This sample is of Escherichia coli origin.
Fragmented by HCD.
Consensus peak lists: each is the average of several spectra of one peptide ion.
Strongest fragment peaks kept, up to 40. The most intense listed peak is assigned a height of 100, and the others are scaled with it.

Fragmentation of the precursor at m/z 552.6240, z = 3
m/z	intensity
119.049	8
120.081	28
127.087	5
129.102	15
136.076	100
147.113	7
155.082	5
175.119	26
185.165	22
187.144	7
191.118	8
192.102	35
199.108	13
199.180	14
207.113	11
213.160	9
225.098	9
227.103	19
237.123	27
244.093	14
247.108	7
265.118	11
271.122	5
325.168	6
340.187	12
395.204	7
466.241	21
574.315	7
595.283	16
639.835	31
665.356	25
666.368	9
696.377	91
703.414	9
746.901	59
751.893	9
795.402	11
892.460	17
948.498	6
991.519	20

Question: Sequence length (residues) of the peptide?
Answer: Its length is 14 residues.

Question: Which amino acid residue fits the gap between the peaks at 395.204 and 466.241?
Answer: With a residue mass of 71.037, alanine (A) matches the gap of 71.037.

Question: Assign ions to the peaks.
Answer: 175.12: y1 +R | 395.20: y3 +GY | 466.24: y4 +A | 595.28: y5 +E | 795.40: y7 +SI | 991.52: y9 +PV | 574.32: y10(2+) +R | 639.84: y11(2+) +M | 696.38: y12(2+) +I | 746.90: y13(2+) +T | 265.12: b2 +YT | 948.50: b8 | 247.11: b2-H2O | 237.12: a2 | 136.08: Y immonium

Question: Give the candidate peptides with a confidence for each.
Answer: YTIMRPVSIEAGYR
Posterior probability: 99%

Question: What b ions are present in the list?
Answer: b2 and b8.

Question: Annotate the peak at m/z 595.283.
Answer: At m/z 595.283: y5, corresponding to the last 5 residues (EAGYR), charge 1+.